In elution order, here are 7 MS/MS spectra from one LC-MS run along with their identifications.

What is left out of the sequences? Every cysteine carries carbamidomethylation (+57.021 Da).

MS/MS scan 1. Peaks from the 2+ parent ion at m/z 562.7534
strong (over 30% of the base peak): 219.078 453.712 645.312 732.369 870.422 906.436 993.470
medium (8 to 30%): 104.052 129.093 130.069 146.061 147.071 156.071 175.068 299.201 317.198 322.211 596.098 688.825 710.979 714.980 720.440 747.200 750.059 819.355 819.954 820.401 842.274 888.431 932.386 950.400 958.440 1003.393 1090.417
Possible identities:
1. MSSSSNDQLR	probable
PTMs: none
Elemental formula: C42H73N15O19S
Theoretical neutral mass: 1123.4928 Da
Matched intensity: 43%
Cleavages seen: 4 of 9
Interpreted peaks: imm. M (104.052), b2 (219.078), y6 (732.369), y8-H2O (888.431), y8 (906.436), b9-H2O (932.386), b9 (950.400), y9 (993.470)

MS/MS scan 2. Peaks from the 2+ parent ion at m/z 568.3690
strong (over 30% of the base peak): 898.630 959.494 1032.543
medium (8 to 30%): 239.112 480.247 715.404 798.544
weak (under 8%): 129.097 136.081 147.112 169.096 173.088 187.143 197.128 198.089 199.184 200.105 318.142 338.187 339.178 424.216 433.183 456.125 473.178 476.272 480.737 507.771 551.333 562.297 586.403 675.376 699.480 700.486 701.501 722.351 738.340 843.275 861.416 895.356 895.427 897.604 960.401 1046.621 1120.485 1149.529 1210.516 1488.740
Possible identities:
1. THVVLVALKR	probable
PTMs: none
Elemental formula: C52H94N16O12
Theoretical neutral mass: 1134.7237 Da
Matched intensity: 13%
Cleavages seen: 4 of 9
Interpreted peaks: b2 (239.112), b3 (338.187), y5 (586.403), y6 (699.480), y7 (798.544), y8 (897.604)

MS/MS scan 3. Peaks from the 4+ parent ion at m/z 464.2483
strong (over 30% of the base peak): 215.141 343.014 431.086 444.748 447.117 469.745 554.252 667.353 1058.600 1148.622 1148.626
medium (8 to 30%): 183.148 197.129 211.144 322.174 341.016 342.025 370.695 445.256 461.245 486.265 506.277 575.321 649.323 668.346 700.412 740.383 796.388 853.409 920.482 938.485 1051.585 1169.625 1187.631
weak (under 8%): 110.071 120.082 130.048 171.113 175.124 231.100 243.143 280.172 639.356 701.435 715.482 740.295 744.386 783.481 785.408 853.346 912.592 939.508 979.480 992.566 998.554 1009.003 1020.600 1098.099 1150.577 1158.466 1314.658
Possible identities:
1. STHIDLEGLTLDREVR	probable
PTMs: none
Elemental formula: C78H132N24O28
Theoretical neutral mass: 1852.9643 Da
Matched intensity: 28%
Cleavages seen: 6 of 15
Interpreted peaks: imm. H (110.071), y4^2 (280.172), y7^2 (444.748), b5 (554.252), b6-H2O (649.323), b6 (667.353), b7 (796.388), b8 (853.409), y9 (1058.600), y10-H2O (1169.625), y10 (1187.631)

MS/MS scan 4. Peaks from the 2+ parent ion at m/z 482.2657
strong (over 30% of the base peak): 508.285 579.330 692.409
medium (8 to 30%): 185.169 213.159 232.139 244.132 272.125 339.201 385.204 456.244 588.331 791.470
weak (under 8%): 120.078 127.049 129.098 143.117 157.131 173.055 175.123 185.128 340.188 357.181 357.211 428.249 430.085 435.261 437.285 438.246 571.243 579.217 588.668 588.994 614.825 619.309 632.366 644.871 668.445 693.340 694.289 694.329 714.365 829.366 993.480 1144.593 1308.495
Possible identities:
1. GDVLAYLGR	confident
PTMs: none
Elemental formula: C43H70N12O13
Theoretical neutral mass: 962.5185 Da
Matched intensity: 67%
Cleavages seen: 6 of 8
Interpreted peaks: b2 (173.055), internal LA (185.128), internal VL (213.159), y2 (232.139), a3 (244.132), b3 (272.125), a4 (357.211), b4 (385.204), a5 (428.249), b5 (456.244), y4 (508.285), y5 (579.330), b6 (619.309), y6 (692.409), y7 (791.470)

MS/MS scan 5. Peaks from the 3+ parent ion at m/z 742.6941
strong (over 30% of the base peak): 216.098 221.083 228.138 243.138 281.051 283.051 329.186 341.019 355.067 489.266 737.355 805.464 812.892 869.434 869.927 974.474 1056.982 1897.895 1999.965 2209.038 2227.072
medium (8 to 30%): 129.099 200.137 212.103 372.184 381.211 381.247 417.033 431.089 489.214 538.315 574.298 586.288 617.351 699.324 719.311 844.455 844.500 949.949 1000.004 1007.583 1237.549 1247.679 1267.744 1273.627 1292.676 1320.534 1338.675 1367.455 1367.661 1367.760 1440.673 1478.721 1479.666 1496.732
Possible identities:
1. LNTCLEETEEYINKVENK	probable
PTMs: only the fixed ones
Elemental formula: C94H152N24O36S
Theoretical neutral mass: 2225.0522 Da
Matched intensity: 25%
Cleavages seen: 8 of 17
Interpreted peaks: a2 (200.137), b2 (228.138), b3 (329.186), y3-H2O (372.184), b4 (489.214), y4 (489.266), y5 (617.351), y13^2 (812.892), y7 (844.500), y14^2 (869.434), y17^2 (1056.982), y12-NH3 (1478.721), y15 (1897.895)

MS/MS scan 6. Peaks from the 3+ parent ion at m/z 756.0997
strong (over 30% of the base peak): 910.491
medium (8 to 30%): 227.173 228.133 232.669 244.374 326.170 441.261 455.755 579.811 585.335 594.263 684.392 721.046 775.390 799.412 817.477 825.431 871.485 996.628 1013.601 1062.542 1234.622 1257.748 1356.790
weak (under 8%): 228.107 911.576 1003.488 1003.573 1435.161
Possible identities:
1. LLDVVKPFTPFVPEVIAPER	probable
PTMs: none
Elemental formula: C109H172N24O28
Theoretical neutral mass: 2265.2773 Da
Matched intensity: 53%
Cleavages seen: 6 of 19
Interpreted peaks: b2 (227.173), internal VPE (326.170), y8^2 (455.755), y5 (585.335), y6 (684.392), y8 (910.491), b9 (1013.601), b11 (1257.748), b12 (1356.790)

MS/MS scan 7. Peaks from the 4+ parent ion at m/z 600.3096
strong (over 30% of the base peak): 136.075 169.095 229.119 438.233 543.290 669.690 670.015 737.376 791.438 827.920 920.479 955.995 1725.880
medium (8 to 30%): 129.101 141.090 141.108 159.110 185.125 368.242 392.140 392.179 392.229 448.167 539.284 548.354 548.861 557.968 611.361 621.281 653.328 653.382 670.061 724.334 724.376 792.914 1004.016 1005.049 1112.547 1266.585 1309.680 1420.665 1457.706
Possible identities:
1. LDYPALAADVEKFVEDAKFEK	probable
PTMs: none
Elemental formula: C111H168N24O35
Theoretical neutral mass: 2397.2104 Da
Matched intensity: 36%
Cleavages seen: 6 of 20
Interpreted peaks: y1-H2O (129.101), imm. Y (136.075), b2 (229.119), b3 (392.179), internal PALAAD (539.284), y18^3 (669.690), y6 (737.376), y14^2 (827.920), y18^2 (1004.016), y9 (1112.547), y15 (1725.880)

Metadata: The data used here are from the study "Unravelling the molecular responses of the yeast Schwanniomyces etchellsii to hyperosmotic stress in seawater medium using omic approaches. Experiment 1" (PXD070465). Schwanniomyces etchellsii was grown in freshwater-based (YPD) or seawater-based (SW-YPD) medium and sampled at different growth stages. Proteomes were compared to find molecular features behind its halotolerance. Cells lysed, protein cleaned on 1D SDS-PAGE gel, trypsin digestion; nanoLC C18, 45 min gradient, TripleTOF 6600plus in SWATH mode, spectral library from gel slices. Sample details: organism: Schwanniomyces etchellsii; strain: CECT 11406; material: yeast cells. Proteolysis: trypsin. The measurements were made on TripleTOF 6600+.